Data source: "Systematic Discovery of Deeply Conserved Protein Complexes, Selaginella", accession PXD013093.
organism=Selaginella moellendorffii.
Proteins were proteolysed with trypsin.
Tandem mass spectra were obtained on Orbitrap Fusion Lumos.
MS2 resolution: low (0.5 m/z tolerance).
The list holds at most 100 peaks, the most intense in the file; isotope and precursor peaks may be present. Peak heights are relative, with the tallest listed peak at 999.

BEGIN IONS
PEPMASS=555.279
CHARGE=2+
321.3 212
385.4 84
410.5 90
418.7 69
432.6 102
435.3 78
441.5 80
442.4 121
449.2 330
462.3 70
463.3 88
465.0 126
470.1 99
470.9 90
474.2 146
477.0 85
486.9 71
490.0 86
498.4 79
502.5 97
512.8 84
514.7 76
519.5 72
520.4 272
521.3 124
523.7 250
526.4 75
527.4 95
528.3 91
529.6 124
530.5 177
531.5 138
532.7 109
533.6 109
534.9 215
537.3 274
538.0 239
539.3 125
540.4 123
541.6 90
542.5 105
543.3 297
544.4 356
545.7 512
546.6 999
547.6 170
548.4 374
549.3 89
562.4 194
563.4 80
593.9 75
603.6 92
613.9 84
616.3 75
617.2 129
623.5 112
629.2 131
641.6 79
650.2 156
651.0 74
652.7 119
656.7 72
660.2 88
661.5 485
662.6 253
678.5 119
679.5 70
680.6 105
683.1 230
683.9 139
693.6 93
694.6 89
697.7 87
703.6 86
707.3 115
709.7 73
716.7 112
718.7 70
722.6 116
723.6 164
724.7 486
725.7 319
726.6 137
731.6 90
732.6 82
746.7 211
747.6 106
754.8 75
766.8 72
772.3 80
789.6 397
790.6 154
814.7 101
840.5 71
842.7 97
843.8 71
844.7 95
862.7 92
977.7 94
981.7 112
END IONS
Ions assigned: y3 +STN (321.3), y4 +Q (449.2), y5 +L (562.4), b4 (385.4), b5 +Y (548.4), b6 +L (661.5), b7 +Q (789.6), parent-H2O++ (546.6), b5 isotope (549.3), y5 isotope (563.4), b6 isotope (662.6), b7 isotope (790.6)
Peptide: AIEAYLQSTN, probability 0.95
Explained intensity: 25%
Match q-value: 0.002
Species: Selaginella moellendorffii